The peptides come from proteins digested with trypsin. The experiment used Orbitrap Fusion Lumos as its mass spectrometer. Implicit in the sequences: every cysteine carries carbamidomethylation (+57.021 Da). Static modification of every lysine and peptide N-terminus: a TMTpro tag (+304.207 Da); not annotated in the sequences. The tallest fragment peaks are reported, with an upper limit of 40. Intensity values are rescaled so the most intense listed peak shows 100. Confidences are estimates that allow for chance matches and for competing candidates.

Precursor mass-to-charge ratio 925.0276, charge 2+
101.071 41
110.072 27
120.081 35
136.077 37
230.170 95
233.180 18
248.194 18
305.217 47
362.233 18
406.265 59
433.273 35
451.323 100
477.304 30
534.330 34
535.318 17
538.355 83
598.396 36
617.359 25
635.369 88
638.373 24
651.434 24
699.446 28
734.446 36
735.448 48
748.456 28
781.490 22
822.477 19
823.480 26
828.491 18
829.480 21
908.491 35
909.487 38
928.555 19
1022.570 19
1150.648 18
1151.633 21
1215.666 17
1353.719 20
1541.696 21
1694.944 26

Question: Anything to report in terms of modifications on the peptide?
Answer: Negative.

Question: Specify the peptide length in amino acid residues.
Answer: It has 11 residues.

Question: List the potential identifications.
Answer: {"TAGTICLETFK": 0.99}

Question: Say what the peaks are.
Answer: y1 = 451.32, b4 = 635.37, b1 = 406.27, tag ion = 305.22, b6 iso1 = 909.49, y2 = 598.40, b6 = 908.49, imm F = 120.08, b3 = 534.33, b2 = 477.30, b5 = 748.46, y3 = 699.45, b4-H2O = 617.36, y4 = 828.49

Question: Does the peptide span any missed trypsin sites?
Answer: Zero.

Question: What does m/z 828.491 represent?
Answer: The ion y4 gives the peak at m/z 828.491; it corresponds to the last 4 residues (ETFK), charge 1+.

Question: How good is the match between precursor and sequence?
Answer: The m/z should be 925.0229 in theory, so the error is +5.1 ppm.